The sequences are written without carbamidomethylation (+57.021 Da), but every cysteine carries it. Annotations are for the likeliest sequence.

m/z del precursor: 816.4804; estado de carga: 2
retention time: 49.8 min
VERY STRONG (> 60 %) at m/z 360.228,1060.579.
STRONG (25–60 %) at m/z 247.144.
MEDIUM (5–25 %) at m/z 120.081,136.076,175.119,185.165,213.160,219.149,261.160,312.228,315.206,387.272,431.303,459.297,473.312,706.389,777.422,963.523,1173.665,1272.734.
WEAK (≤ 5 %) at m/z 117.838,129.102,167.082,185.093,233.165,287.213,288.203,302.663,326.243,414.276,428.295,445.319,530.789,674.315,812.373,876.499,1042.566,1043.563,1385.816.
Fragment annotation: y1+ +R (175.119), y2+ +L (288.203), y3+ +V (387.272), y6+ +GFD (706.389), y7+ +A (777.422), y8+ +V (876.499), y9+ +S (963.523), y10+ +P (1060.579), y10++ (530.789), y11+ +L (1173.665), y12+ +V (1272.734), y13+ +L (1385.816), b2+ +VF (247.144), b3+ +L (360.228), b4+ +V (459.297), y10-H2O+ (1042.566), a2+ (219.149), a4+ (431.303), internal PS-H2O (167.082), internal PS (185.093), internal LV-CO (185.165), internal LV (213.160), internal FL-CO (233.165), internal FL (261.160), internal LVL (326.243), internal FLVL (473.312), immonium F (120.081), y10-H2O+ isotope (1043.563)
Best match: VFLVLPSVAGFDVLR [very strong]
Mods: none
Molecular formula: C79H126N18O19
Calculated monoisotopic mass: 1630.9447 Da
Explained intensity: 89%
Source protein: Coatomer subunit beta (EmuJ_000777200, A0A068Y5X9)
Location: 464-478
Protein's organism: Echinococcus multilocularis
Observed mass: 1630.946 Da

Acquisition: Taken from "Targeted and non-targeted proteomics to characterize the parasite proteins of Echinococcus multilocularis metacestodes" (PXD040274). Sample: Echinococcus multilocularis. Digested with trypsin. Peptide fragmentation: HCD.